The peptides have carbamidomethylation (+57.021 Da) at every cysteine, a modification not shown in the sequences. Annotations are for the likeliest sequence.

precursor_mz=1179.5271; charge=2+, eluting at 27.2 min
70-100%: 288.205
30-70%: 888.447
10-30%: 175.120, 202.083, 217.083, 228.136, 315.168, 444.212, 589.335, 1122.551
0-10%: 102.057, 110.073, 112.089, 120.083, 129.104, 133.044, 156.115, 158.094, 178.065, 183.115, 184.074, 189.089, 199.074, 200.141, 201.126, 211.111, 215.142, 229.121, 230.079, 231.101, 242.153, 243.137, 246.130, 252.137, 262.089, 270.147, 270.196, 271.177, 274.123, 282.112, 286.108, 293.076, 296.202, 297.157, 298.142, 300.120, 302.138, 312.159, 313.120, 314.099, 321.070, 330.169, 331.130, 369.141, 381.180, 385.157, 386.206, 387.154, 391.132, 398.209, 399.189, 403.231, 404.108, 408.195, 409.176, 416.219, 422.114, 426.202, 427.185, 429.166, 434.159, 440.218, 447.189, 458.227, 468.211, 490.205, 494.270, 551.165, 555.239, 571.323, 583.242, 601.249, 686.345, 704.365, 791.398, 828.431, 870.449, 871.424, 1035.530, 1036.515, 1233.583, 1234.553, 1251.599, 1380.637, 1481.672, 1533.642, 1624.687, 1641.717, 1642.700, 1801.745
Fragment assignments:
175.12	y1
288.21	y2
403.23	y3
589.34	y5
704.37	y6
791.40	y7
888.45	y8
1122.55	y10
1251.60	y11
1380.64	y12
1481.67	y13
1641.72	y14
1801.75	y15
228.14	b2
315.17	b3
444.21	b4
158.09	y1-17
270.20	y2-18
271.18	y2-17
386.21	y3-17
571.32	y5-18
686.35	y6-18
871.42	y8-17
1233.58	y11-18
1624.69	y14-17
211.11	b2-17
297.16	b3-18
298.14	b3-17
426.20	b4-18
427.19	b4-17
200.14	a2
416.22	a4
184.07	NS-18 internal
189.09	SE-28 internal
199.07	SE-18 internal
201.13	DL-28 internal
202.08	NS internal
215.14	EL-28 internal
217.08	SE internal
229.12	DL internal
231.10	TE internal
243.14	EL internal
246.13	LC-28 internal
262.09	CT internal
274.12	LC internal
282.11	PSD-18 internal
293.08	CC-28 internal
300.12	PSD internal
302.14	DSV internal
312.16	SEL-18 internal
321.07	CC internal
330.17	SEL internal
331.13	NSE internal
387.15	PSDS internal
391.13	CTE internal
434.16	LCC internal
447.19	FPSD internal
551.17	CCTE internal
601.25	PSDSVD internal
102.06	E immonium
112.09	R-17 immonium
120.08	F immonium
133.04	C(cam) immonium
Proposed peptides:
  LNSELCCTEESFPSDSVDLR (confidence 99%)
Modifications: only the fixed ones
Calculated mass: 2357.0151 Da
Mass error: +10.4 ppm
Share of listed intensity explained: 81%
Bond coverage: 16 of 19
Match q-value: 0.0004
Observed mass: 2357.040 Da

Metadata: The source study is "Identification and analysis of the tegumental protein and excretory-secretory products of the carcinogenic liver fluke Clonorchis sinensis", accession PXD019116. Species in the dataset: Rattus norvegicus and Clonorchis sinensis. Experimental condition: time: adult stage. The sample was digested using trypsin. Measurements were performed with LTQ Orbitrap Elite as the instrument.